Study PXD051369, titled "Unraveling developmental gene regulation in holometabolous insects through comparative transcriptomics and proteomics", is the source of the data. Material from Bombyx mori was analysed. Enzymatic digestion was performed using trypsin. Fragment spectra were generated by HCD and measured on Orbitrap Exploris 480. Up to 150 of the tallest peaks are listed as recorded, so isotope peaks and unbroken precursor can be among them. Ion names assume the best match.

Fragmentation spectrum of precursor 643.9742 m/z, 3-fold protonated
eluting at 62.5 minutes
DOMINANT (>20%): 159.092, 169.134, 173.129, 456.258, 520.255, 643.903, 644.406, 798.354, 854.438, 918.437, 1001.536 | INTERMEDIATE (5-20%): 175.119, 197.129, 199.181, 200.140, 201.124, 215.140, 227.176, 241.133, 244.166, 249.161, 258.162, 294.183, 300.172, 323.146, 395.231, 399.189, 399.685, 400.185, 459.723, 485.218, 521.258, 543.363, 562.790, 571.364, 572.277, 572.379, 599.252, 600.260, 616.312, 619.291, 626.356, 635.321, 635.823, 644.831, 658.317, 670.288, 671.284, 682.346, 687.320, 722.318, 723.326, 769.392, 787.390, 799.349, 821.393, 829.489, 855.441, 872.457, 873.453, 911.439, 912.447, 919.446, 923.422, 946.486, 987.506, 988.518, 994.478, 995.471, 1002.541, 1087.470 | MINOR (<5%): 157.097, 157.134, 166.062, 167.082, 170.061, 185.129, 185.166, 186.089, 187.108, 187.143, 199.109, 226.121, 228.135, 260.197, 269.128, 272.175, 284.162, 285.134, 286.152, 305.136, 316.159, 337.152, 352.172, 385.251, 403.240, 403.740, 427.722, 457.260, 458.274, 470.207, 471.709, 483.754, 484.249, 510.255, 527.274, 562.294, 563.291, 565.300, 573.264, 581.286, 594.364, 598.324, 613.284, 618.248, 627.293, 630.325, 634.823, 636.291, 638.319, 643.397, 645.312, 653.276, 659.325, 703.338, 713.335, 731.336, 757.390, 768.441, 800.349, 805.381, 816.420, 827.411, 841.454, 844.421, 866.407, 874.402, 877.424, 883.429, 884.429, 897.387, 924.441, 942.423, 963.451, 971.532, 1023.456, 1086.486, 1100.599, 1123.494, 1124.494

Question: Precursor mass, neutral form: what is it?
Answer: Applying (m/z − 1.00728) × 3 yields 1928.901 Da.

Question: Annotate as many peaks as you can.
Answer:
* 175.119 = y(1) +R
* 520.255 = y(4) +PTM(+15.99)
* 722.318 = y(6) +SD
* 821.393 = y(7) +V
* 918.437 = y(8) +P
* 459.723 = y(8)^2
* 510.255 = y(9)^2 +T
* 186.089 = b(2) +NA
* 323.146 = b(3) +H
* 470.207 = b(4) +F
* 599.252 = b(5) +E
* 670.288 = b(6) +A
* 798.354 = b(7) +Q
* 399.685 = b(7)^2
* 911.439 = b(8) +L
* 456.258 = y(4)-64
* 618.248 = y(5)-17
* 658.317 = y(6)-64
* 757.390 = y(7)-64
* 854.438 = y(8)-64
* 427.722 = y(8)-64^2
* 305.136 = b(3)-18
* 653.276 = b(6)-17
* 994.478 = b(9)-18
* 284.162 = internal PVS
* 399.189 = internal PVSD
* 485.218 = internal AHFE
* 400.185 = b(7)^2+i
* 457.260 = y(4)-64+i
* 521.258 = y(4)+i
* 600.260 = b(5)+i
* 659.325 = y(6)-64+i
* 723.326 = y(6)+i
* 855.441 = y(8)-64+i
* 912.447 = b(8)+i
* 919.446 = y(8)+i

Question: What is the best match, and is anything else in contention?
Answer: NAHFEAQLTPVSDPTM(+15.99)R
Assignment confidence: 99%

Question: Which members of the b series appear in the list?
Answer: b2, b3, b4, b5, b6, b7 and b8.